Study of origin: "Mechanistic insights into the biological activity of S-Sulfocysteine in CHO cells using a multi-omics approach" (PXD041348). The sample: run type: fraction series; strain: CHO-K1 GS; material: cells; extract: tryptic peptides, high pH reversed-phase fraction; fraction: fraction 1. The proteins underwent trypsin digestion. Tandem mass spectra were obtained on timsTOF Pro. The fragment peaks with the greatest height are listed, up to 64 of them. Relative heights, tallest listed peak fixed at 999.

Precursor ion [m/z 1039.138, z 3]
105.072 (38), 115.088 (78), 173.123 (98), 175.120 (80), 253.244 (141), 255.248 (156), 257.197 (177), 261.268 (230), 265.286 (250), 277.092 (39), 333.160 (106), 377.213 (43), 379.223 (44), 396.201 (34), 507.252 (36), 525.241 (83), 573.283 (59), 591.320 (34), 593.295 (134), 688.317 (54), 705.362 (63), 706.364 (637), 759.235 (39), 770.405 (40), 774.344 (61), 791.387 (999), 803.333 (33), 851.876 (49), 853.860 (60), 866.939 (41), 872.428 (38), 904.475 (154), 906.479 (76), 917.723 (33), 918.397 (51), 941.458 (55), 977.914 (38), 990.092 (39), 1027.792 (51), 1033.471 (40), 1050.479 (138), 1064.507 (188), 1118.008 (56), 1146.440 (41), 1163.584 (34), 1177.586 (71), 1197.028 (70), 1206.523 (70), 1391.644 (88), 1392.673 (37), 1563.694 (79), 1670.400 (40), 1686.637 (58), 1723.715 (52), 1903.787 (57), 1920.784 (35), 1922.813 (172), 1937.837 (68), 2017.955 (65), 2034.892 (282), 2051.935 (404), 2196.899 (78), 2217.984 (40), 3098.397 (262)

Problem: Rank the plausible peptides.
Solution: [+304.2071]-EGTNPC[+57.0215]SINNGDC[+57.0215]SQLC[+57.0215]LPTSETTR
Confidence: 0.99

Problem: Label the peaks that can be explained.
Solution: 175.120 = y1 +R; 377.213 = y3 +TT; 593.295 = y5 +SE; 791.387 = y7 +PT; 396.201 = y7 2+; 904.475 = y8 +L; 1064.507 = y9 +C[+57.0215]; 1177.586 = y10 +L; 1392.673 = y12 +SQ; 1033.471 = y18 2+; 706.364 = b4; 1050.479 = b7 +PC[+57.0215]S; 1163.584 = b8 +I; 1391.644 = b10 +NN; 1563.694 = b12 +GD; 1723.715 = b13 +C[+57.0215]; 2051.935 = b16 +SQL; 688.317 = y12-NH3 2+; 1197.028 = y21-NH3 2+; 1920.784 = b15-H2O; 2034.892 = b16-NH3

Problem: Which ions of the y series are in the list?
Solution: y1, y3, y5, y7, y8, y9, y10, y12 and y18.

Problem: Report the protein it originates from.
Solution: Prolow-density lipoprotein receptor-related protein 1 (Lrp1, A0A8C2LX46), residues 1845 to 1869; the same sequence is also encoded elsewhere (other genes: 1).